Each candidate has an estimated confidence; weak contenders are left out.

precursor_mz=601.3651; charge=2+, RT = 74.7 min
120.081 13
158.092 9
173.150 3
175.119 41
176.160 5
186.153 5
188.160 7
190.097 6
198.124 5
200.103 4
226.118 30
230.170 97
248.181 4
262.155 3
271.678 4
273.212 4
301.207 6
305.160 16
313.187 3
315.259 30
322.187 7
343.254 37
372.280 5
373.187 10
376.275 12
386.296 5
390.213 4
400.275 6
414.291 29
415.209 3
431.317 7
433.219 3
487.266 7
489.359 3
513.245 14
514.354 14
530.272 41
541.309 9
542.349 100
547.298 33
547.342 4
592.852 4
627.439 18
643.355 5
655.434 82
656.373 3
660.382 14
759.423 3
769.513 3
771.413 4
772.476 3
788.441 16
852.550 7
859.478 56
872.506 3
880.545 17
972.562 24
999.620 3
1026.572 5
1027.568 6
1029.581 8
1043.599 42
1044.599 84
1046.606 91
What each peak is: y1+ 175.119 | y2+ 322.187 | y4+ 547.298 | y5+ 660.382 | y6+ 788.441 | y7+ 859.478 | b1+ 343.254 | b2+ 414.291 | b3+ 542.349 | b4+ 655.434 | b6+ 880.545 | y1-NH3+ 158.092 | y2-NH3+ 305.160 | y3-NH3+ 433.219 | y4-NH3+ 530.272 | y5-NH3+ 643.355 | y6-NH3+ 771.413 | a1+ 315.259 | a2+ 386.296 | a3+ 514.354 | a4+ 627.439 | a6+ 852.550 | parent-NH3++ 592.852 | int. PQ-CO 198.124 | int. AQ 200.103 | int. PQ 226.118 | int. AQL 313.187 | int. PQF 373.187 | imm. F 120.081 | cleaved tag 230.170
Best hit: (+229.16)-LAQLPQFR
P(correct): 0.99
Modifications: a TMT 6/10/11-plex tag on the N-terminus | Formula: C53[13C]4H93N14[15N]O13 | Monoisotopic mass: 1200.7182 Da | Precursor mass error: -2.1 ppm | Share of listed intensity explained: 65% | From protein: Tryptophan--tRNA ligase, mitochondrial (TrpRS-m, Q9VVL8) | Taxon: Drosophila melanogaster | Neutral mass: 1200.716 Da | Order not fixed by the main ion series: P5-Q6

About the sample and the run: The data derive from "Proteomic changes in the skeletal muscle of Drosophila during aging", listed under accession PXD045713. Species: Drosophila melanogaster. The sample: run type: fraction series; strain: w1118; material: thorax (skeletal muscle), male; mixed conditions: age 1 week and 8 weeks; fraction: 9. Proteolysis: trypsin. MS/MS on Orbitrap Fusion, fragmentation by HCD.